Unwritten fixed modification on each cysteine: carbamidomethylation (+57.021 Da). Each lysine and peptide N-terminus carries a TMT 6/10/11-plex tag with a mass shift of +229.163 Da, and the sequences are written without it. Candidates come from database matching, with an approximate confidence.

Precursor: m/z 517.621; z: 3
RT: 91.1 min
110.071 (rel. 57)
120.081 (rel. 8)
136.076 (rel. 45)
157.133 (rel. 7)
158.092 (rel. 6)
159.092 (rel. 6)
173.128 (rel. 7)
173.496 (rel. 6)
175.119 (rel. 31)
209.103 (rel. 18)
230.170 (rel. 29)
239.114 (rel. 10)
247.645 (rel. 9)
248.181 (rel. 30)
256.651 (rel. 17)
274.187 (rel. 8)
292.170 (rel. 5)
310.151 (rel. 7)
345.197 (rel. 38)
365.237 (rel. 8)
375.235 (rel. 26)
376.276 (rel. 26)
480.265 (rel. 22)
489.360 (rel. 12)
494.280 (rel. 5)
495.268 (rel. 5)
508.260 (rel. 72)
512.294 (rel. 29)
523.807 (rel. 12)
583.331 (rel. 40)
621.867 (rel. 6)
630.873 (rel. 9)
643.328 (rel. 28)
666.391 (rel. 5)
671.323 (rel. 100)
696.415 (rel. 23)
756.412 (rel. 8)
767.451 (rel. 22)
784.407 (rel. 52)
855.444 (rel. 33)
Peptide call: DYYLALAHTVR
Certainty: secure, 99%
Mods: only the fixed ones | Chemical formula: C69[13C]4H112N17[15N]O19 | Calculated monoisotopic mass: 1549.8456 Da | Explained intensity: 84% | Backbone bonds with an ion: 10 of 10 | Measured neutral mass: 1549.841 Da | Order taken from the database: none
Ions assigned:
* 671.323 = b3+
* 508.260 = b2+
* 110.071 = immonium H
* 784.407 = b4+
* 136.076 = immonium Y
* 583.331 = y5+
* 345.197 = b1+
* 855.444 = b5+
* 175.119 = y1+
* 230.170 = whole tag
* 512.294 = y4+
* 643.328 = a3+
* 375.235 = y3+
* 696.415 = y6+
* 480.265 = a2+
* 767.451 = y7+
* 209.103 = int. AH
* 256.651 = y4++
* 239.114 = int. HT
* 247.645 = y4-H2O++
* 756.412 = a4+
* 274.187 = y2+
* 310.151 = int. AHT
* 158.092 = y1-NH3+
* 495.268 = y4-NH3+
* 292.170 = y5++
* 494.280 = y4-H2O+

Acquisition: The sample derives from Sus scrofa domesticus. Recorded for this sample: strain: Large White; material: myocardial tissue. Protein digestion was performed with trypsin. For these measurements the instrument was Orbitrap Fusion and fragmentation was done by HCD.